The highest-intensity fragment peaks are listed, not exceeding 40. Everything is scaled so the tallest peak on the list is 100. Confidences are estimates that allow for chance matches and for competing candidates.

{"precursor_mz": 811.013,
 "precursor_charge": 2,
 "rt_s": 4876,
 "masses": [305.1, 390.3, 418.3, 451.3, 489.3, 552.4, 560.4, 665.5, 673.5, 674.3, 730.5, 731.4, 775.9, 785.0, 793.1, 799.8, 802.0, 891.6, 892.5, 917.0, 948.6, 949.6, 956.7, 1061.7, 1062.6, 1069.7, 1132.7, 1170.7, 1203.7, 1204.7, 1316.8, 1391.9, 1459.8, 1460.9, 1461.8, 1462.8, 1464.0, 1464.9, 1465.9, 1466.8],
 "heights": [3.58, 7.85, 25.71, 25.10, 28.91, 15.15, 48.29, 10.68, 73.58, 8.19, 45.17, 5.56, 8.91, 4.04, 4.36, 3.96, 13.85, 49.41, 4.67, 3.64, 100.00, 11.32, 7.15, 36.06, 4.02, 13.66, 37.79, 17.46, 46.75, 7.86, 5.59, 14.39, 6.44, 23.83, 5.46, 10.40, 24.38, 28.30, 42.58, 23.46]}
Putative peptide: (+304.21)-LAALGPELTK(+304.21) (0.99)
Monoisotopic mass: 1620.0107 Da | Explained intensity: 75% | Backbone bonds with an ion: 8 of 9 | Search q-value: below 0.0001 | Source protein: Uncharacterized protein (KY5_2432, A0A291Q6N6) | Species: Streptomyces formicae | Order taken from the database: P6-E7
Fragment assignments:
ion	m/z
a1	390.3
b1	418.3
y1	451.3
b2	489.3
y2	552.4
b3	560.4
y3	665.5
b4	673.5
b4 iso1	674.3
b5	730.5
b5 iso1	731.4
p-H2O++	802.0
y5	891.6
y5 iso1	892.5
y6	948.6
y6 iso1	949.6
b7	956.7
y7	1061.7
y7 iso1	1062.6
b8	1069.7
y8	1132.7
b9	1170.7
y9	1203.7
y9 iso1	1204.7

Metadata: In terms of species, the sample is from Streptomyces formicae. The digestion used trypsin. Fragment spectra were generated by CID and measured on Orbitrap Eclipse. Fragment tolerance: 0.5 m/z.